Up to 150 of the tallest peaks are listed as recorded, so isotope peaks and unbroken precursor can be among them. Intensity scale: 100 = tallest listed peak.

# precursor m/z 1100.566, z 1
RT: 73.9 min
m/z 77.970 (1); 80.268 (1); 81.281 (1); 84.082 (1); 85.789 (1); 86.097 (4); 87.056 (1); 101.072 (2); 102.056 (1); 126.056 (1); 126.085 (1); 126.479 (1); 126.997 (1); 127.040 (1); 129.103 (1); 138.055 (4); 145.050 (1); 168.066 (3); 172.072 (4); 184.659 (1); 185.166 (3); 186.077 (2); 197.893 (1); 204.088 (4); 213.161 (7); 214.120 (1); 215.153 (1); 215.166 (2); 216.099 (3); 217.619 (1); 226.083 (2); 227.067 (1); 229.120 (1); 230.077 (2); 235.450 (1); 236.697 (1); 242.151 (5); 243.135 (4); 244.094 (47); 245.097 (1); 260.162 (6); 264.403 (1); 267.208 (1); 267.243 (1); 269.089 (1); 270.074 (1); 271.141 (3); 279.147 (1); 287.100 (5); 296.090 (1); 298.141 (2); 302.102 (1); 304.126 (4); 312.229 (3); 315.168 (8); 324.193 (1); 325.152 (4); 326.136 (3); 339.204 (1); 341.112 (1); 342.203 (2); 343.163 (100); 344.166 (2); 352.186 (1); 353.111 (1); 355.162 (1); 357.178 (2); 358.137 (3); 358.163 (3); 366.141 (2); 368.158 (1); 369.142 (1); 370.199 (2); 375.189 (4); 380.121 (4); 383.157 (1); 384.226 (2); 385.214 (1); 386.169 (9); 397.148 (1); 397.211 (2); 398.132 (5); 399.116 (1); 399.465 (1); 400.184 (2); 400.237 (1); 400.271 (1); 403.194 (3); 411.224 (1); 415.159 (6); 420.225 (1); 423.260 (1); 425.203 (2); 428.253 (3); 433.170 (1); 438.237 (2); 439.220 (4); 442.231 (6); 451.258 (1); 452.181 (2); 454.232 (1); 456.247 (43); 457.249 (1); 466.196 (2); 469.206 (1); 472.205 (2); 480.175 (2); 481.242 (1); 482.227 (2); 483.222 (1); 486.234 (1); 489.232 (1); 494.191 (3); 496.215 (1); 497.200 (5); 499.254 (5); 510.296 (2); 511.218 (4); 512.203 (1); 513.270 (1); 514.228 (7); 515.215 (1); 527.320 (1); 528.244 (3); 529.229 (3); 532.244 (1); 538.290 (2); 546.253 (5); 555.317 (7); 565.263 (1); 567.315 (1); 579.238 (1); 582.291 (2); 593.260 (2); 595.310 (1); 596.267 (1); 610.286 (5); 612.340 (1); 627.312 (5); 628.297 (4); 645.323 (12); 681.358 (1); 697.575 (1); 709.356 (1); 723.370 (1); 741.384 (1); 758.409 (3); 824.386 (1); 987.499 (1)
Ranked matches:
1. NEVIVGNDQL (prob. 99%)
Molecular formula: C46H77N13O18
Monoisotopic mass: 1099.5510 Da
Intensity explained: 66%
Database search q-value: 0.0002
Protein match: Translation initiation factor eIF2B subunit gamma (EIF2B3, Q9NR50)
Location: 440-449
Neutral mass: 1099.559 Da
Order not fixed by the main ion series: N1-E2, Q9-L10
Annotation: 86.097 [immonium L/I], 87.056 [a1], 101.072 [immonium Q], 102.056 [immonium E], 172.072 [int(GN)], 185.166 [int(VI-28)], 213.161 [int(VI)], 216.099 [a2], 229.120 [int(EV)], 230.077 [int(ND)], 242.151 [y2-18], 244.094 [b2], 245.097 [b2 iso1], 260.162 [y2], 271.141 [int(VGN)], 287.100 [int(GND)], 312.229 [int(VIV)], 315.168 [a3], 324.193 [int(EVI-18)], 342.203 [int(EVI)], 343.163 [b3], 344.166 [b3 iso1], 357.178 [y3-18], 358.137 [int(NDQ)], 375.189 [y3], 384.226 [int(IVGN)], 386.169 [int(VGND)], 415.159 [int(GNDQ)], 428.253 [a4], 456.247 [b4], 457.249 [b4 iso1], 489.232 [y4], 527.320 [a5], 528.244 [y5-18], 529.229 [y5-17], 538.290 [b5-17], 546.253 [y5], 555.317 [b5], 595.310 [b6-17], 612.340 [b6], 627.312 [y6-18], 628.297 [y6-17], 645.323 [y6], 709.356 [b7-17], 741.384 [y7-17], 758.409 [y7], 824.386 [b8-17]

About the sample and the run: The sample was taken from Homo sapiens. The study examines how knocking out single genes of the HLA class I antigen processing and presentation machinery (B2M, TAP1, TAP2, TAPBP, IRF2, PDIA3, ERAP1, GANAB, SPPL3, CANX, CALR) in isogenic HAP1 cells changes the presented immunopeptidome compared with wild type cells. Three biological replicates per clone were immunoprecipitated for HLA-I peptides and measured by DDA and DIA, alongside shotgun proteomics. The spectra come from peptides that were not subjected to protease digestion. These are HCD spectra acquired on Q Exactive HF.